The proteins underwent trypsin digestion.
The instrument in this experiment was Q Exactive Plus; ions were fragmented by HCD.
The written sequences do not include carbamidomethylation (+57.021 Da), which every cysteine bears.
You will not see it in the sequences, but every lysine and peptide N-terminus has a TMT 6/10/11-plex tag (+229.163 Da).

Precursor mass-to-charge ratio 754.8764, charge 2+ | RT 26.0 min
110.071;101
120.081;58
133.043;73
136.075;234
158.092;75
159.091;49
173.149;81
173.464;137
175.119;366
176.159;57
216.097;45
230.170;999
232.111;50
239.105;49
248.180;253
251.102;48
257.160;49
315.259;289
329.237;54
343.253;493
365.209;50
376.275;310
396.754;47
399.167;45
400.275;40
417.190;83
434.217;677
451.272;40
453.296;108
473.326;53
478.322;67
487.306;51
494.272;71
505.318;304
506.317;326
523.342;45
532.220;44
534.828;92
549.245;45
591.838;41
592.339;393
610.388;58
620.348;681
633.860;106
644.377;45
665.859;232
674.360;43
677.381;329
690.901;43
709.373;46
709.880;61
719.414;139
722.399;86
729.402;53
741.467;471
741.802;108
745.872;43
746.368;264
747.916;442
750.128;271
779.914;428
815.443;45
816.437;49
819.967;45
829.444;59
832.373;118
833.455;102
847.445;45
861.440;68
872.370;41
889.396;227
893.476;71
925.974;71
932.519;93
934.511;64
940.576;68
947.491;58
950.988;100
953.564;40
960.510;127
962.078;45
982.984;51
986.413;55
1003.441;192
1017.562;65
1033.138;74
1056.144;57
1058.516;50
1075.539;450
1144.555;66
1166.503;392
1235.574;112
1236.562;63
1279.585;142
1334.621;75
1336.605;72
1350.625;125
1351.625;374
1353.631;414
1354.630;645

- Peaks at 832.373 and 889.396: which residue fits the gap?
  Observed 57.023, residue mass 57.021, matched to glycine (G).

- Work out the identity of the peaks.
  y(1)	175.119
y(3)	434.217
y(4)	549.245
y(6)	832.373
y(7)	889.396
y(8)	1003.441
y(9)	1166.503
b(1)	343.253
b(2)	506.317
b(4)	677.381
b(6)	960.510
b(7)	1075.539
b(8)	1235.574
y(1)-NH3	158.092
y(2)-NH3	257.160
y(3)-NH3	417.190
y(4)-NH3	532.220
y(7)-NH3	872.370
y(8)-NH3	986.413
b(7)-NH3	1058.516
a(1)	315.259
a(2)	478.322
a(6)	932.519
precursor-H2O++	745.872
precursor-NH3++	746.368
internal PWD	399.167
immonium C(cam)	133.043
immonium Y	136.075
immonium W	159.091
tag ion	230.170

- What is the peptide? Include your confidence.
  LYNGPWDCVR
P(correct): 99%

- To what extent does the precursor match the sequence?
  The expected m/z is 754.8795, making the error -4.1 ppm.

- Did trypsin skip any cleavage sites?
  Zero.